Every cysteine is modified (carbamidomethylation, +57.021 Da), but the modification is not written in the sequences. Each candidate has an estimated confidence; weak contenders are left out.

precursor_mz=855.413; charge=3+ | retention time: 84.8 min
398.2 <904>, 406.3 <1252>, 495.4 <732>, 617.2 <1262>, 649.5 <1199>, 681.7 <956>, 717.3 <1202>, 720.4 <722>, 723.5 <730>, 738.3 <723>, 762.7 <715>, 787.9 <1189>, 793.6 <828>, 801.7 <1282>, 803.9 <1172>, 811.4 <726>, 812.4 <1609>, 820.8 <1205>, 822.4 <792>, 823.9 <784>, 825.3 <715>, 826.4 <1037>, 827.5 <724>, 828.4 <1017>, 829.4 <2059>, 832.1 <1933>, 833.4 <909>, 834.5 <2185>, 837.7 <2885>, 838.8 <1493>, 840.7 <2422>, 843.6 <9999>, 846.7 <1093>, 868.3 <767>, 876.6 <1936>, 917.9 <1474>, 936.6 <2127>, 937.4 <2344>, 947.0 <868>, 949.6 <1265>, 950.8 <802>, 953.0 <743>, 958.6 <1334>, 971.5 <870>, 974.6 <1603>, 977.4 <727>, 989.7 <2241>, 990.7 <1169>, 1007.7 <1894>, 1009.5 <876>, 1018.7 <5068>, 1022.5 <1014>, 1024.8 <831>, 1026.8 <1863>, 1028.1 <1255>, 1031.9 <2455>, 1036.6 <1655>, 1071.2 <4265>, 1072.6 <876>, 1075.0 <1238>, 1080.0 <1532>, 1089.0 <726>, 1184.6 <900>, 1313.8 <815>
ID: EGNDLYHEMIESGVIN[Deamidated]LKDATSK (confidence 30%)
Measured neutral mass: 2563.217 Da
Fragment annotation: 406.3 y4, 649.5 y6, 762.7 y7, 617.2 y12^2, 681.7 y13^2, 803.9 y15^2, 868.3 y16^2, 937.4 y17^2, 1018.7 y18^2, 1075.0 y19^2, 717.3 y19^3, 793.6 y21^3, 829.4 b7, 787.9 b14^2, 958.6 b17^2, 1022.5 b18^2, 1080.0 b19^2, 720.4 b19^3, 398.2 b4-18, 811.4 b7-18, 949.6 b17-18^2, 1071.2 b19-18^2, 812.4 b7-17 or y22^3

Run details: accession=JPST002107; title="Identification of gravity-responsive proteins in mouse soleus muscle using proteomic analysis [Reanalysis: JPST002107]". In terms of species, the sample is from Mus musculus. Digestion enzyme: trypsin. MS2 spectra: CID, acquired on LTQ Orbitrap Elite. Fragment masses are of low resolution, good to about 0.5 m/z.